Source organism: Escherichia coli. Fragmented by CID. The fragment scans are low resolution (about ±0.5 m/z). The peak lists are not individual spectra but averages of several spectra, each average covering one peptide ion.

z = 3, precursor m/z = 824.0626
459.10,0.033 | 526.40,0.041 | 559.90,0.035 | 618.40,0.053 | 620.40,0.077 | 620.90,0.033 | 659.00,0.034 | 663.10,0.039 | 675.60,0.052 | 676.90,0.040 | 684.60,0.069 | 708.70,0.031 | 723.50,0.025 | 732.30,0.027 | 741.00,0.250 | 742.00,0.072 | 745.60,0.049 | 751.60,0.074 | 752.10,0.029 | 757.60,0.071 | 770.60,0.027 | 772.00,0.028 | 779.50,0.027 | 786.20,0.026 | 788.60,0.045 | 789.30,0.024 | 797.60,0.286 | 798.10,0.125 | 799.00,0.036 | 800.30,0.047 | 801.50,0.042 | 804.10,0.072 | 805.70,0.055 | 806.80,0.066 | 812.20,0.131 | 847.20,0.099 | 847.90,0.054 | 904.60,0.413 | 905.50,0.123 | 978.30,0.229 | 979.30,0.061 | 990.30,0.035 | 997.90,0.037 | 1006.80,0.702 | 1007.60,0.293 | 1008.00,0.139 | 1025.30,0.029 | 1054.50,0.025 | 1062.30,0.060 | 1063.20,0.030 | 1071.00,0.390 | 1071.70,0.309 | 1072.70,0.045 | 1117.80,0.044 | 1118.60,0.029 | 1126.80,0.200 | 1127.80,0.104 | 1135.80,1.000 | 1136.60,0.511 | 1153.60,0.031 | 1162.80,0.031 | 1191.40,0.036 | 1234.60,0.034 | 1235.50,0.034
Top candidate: AEEEGFDVILQTSHNPAEDLQK (99%)
Molecular formula: C106H164N28O40 | Monoisotopic mass: 2469.1660 Da | Explained intensity: 51% | Bonds covered: 9 of 21 | Protein: Uncharacterized HTH-type transcriptional regulator YcjW (ycjW, P77615) | Protein's organism: Escherichia coli | Residues whose order the peaks leave open: A1-E2, L10-Q11, T12-K22
What each peak is: 459.10 b(4) | 620.40 y(11)^2 | 741.00 y(13)^2 | 797.60 y(14)^2 | 847.20 y(15)^2 | 904.60 y(16)^2 | 978.30 y(17)^2 | 990.30 b(9) | 1006.80 y(18)^2 | 1071.00 y(19)^2 | 1126.80 y(20)-H2O^2 | 1135.80 y(20)^2